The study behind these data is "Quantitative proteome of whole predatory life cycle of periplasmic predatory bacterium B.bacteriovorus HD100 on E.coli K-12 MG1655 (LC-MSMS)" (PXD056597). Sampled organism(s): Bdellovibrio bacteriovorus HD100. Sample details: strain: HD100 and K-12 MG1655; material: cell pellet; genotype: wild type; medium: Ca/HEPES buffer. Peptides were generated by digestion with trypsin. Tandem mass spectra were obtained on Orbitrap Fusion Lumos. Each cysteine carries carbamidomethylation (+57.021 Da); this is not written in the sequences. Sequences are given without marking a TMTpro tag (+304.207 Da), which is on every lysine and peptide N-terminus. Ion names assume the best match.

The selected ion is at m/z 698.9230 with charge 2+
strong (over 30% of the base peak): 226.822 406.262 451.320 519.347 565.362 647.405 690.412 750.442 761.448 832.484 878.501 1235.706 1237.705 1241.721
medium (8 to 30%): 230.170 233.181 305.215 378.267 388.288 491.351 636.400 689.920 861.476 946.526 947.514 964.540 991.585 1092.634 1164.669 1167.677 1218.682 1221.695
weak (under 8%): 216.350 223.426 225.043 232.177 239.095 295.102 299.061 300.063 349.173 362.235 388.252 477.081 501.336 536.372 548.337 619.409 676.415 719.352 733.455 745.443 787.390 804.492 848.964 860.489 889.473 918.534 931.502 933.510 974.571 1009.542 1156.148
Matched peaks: y1 +K 451.32 | y2 +N 565.36 | y3 +A 636.40 | y4 +N 750.44 | y5 +Q 878.50 | y6 +I 991.59 | b1 +T 406.26 | b2 +I 519.35 | b3 +Q 647.41 | b4 +N 761.45 | b5 +A 832.48 | b6 +N 946.53 | y2-NH3 548.34 | y5-NH3 861.48 | b2-H2O 501.34 | a1 378.27 | a2 491.35 | a3 619.41 | a4 733.46 | a5 804.49 | a6 918.53 | precursor-H2O 2+ 689.92 | precursor-NH3 2+ 690.41 | cleaved tag 305.22
First choice: TIQNANK
ID confidence: very strong, 99%
Modifications: only the fixed ones | Elemental formula: C48[13C]14H107N13[15N]4O18 | Explained intensity: 52% | Backbone bonds with an ion: 6 of 6 | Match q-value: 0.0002 | Species: Bdellovibrio bacteriovorus | Neutral mass: 1395.831 Da | Order not shown by the fragments: none